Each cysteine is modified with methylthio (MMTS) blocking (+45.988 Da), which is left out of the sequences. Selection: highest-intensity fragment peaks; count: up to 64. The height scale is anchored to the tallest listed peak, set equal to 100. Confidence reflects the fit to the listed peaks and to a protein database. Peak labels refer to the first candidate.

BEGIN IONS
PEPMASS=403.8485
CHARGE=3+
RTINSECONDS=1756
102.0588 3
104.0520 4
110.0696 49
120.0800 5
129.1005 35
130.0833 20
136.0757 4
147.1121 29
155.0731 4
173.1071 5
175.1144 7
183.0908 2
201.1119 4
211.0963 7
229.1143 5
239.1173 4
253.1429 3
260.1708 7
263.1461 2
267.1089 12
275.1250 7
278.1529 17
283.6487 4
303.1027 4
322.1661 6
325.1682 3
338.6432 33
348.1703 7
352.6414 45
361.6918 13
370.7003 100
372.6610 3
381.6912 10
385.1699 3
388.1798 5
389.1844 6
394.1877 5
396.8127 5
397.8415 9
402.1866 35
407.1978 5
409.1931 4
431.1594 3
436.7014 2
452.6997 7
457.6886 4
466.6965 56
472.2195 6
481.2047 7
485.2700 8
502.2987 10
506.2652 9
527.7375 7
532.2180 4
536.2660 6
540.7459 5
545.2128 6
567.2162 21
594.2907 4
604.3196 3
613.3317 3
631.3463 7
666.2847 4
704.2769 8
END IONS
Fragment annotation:
| m/z | ion |
|---|---|
| 147.1121 | y1 |
| 278.1529 | y2 |
| 407.1978 | y3 |
| 506.2652 | y4 |
| 322.1661 | y5²⁺ |
| 436.7014 | y7²⁺ |
| 472.2195 | y8²⁺ |
| 267.1089 | b2 |
| 567.2162 | b5 |
| 704.2769 | b6 |
| 352.6414 | b6²⁺ |
| 466.6965 | b8²⁺ |
| 532.2180 | b9²⁺ |
| 389.1844 | y3-H2O |
| 527.7375 | y9-H2O²⁺ |
| 457.6886 | b8-H2O²⁺ |
| 239.1173 | a2 |
| 397.8415 | precursor-H2O³⁺ |
| 481.2047 | int(DHVE) |
| 104.0520 | immonium M |
| 110.0696 | immonium H |
Putative IDs:
- HEANDHVEMK, probability 99%
Modified residues: none
Molecular formula: C49H76N16O18S
Calculated mass: 1208.5244 Da
Share of listed intensity explained: 42%
Backbone bonds with an ion: 7 of 9
Cleavage: one end was not made by the enzyme

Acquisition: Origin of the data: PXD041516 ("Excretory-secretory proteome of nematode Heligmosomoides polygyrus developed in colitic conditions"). Taxon: Heligmosomoides polygyrus bakeri. Recorded for this sample: material: excretory-secretory products; time: L4 stage (6 days post infection). Proteolytic enzyme: trypsin. Note that the instrument was LTQ Orbitrap Elite.